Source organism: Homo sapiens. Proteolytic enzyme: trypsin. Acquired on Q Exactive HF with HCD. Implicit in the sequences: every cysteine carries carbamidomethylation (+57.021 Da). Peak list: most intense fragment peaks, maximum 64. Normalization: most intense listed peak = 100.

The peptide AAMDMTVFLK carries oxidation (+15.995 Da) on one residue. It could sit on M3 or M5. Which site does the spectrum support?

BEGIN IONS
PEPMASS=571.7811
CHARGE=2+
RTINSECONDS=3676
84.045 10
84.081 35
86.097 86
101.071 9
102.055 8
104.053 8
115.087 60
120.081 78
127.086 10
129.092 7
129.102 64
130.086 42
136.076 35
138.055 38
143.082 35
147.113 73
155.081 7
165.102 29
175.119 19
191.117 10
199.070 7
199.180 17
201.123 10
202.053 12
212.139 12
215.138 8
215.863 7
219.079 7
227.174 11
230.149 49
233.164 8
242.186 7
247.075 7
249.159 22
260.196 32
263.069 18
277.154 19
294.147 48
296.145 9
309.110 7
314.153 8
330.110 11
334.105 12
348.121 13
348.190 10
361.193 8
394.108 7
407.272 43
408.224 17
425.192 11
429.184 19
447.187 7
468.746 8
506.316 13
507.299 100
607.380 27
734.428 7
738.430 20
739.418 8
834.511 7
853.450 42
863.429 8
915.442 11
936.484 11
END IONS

AAM[Oxidation]DMTVFLK, with M3 as the site. y6 at 738.430 and y7 at 853.450 will fit M3 but will not fit M5.

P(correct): 0.99
Explained peaks: immonium K-NH3 at 84.081 | immonium L/I at 86.097 | immonium M at 104.053 | a2 at 115.087 | immonium F at 120.081 | y1-H2O at 129.102 | y1-NH3 at 130.086 | b2 at 143.082 | y1 at 147.113 | y2-H2O at 242.186 | y2 at 260.196 | internal DMT-H2O at 330.110 | internal AM[Oxidation]D at 334.105 | internal DMT at 348.121 | internal TVF at 348.190 | internal M[Oxidation]DM at 394.108 | y3 at 407.272 | y5 at 607.380 | y6 at 738.430 | y7 at 853.450 | y8-CH4SO at 936.484